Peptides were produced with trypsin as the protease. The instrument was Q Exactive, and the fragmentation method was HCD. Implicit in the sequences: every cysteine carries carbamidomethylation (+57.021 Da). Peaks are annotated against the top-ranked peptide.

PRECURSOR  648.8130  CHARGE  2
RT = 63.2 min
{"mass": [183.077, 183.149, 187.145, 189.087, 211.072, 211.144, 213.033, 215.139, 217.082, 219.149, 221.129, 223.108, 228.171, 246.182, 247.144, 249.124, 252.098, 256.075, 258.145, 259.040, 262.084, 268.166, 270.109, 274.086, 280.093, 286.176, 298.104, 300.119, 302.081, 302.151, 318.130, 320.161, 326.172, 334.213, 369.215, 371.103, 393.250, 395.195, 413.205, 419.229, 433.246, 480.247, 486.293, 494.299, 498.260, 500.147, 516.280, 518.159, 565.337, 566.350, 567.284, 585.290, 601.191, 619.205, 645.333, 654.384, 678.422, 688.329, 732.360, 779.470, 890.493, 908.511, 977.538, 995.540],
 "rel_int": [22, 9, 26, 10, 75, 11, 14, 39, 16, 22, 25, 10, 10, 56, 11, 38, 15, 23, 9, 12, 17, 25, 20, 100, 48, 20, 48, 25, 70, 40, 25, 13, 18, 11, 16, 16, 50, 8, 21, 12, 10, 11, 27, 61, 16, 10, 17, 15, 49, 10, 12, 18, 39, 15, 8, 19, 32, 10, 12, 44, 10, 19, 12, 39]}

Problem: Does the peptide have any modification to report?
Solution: Yes, an acetaldehyde adduct on the N-terminus.

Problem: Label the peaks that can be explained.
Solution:
246.182 y(2)+
393.250 y(3)+
494.299 y(4)+
565.337 y(5)+
678.422 y(6)+
779.470 y(7)+
908.511 y(8)+
995.540 y(9)+
302.081 b(2)+
518.159 b(4)+
619.205 b(5)+
228.171 y(2)-H2O+
890.493 y(8)-H2O+
977.538 y(9)-H2O+
371.103 b(3)-H2O+
500.147 b(4)-H2O+
601.191 b(5)-H2O+
274.086 a(2)+
187.145 TL-CO internal
189.087 SE-CO internal
215.139 TL internal
217.082 SE internal
219.149 FV-CO internal
221.129 TF-CO internal
247.144 FV internal
249.124 TF internal
268.166 TLA-H2O internal
286.176 TLA internal
300.119 SET-H2O internal
302.151 ATF-H2O internal
318.130 SET internal
320.161 ATF internal
419.229 ATFV internal
433.246 LATF internal

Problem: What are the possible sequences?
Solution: (+26)-DCSETLATFVK
Match confidence: fairly confident, 90%
Runners-up: none

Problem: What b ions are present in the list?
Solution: b2, b4 and b5.